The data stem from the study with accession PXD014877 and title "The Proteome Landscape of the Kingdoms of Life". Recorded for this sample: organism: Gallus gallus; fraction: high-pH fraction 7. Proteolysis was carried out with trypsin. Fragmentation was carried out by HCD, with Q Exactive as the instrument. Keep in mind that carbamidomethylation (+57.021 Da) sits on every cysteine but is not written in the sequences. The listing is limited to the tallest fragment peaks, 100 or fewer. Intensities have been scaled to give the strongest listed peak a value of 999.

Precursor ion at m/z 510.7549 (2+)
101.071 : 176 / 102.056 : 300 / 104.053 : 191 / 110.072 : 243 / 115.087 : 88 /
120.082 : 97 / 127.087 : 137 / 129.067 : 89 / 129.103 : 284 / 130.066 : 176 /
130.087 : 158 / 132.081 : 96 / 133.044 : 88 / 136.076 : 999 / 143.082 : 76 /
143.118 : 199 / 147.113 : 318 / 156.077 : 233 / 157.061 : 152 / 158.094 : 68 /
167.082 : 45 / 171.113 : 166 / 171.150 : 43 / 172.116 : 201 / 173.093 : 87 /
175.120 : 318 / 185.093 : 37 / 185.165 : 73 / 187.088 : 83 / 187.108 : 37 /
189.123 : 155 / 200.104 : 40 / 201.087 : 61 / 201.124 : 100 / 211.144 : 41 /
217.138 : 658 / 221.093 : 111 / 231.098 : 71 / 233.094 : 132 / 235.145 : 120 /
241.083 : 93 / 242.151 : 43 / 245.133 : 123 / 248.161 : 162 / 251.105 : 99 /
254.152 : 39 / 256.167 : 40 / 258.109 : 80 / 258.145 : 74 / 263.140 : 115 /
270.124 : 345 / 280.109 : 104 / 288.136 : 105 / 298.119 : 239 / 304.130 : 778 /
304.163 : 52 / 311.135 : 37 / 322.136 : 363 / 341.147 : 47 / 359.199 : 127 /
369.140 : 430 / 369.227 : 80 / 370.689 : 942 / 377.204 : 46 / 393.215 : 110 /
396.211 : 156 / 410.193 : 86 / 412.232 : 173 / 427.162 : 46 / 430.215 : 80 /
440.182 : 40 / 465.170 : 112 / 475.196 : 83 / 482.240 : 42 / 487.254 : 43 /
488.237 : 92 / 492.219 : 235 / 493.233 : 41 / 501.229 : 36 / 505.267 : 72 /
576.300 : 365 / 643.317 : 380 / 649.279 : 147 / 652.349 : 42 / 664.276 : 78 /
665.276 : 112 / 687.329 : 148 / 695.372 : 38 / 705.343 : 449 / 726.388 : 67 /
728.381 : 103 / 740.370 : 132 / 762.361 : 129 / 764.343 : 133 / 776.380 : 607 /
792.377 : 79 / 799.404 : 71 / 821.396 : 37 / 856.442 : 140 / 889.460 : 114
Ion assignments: 147.113: y1 +K | 576.300: y5 | 705.343: y6 +E | 776.380: y7 +A | 889.460: y8 +I | 245.133: b2 +MI | 129.103: y1-H2O | 130.087: y1-NH3 | 201.124: y2-NH3 | 687.329: y6-H2O | 217.138: a2 | 101.071: Imm-Q | 102.056: Imm-E | 104.053: Imm-M
Match: MIAEEQTAK (90%) or MLAAAGEETK (5%)
Chemical formula: C42H73N11O16S | Mass error: -0.5 ppm | Share of listed intensity explained: 25% | Bonds covered: 5 of 8 | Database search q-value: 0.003 | Organism: Gallus gallus | Measured neutral mass: 1019.495 Da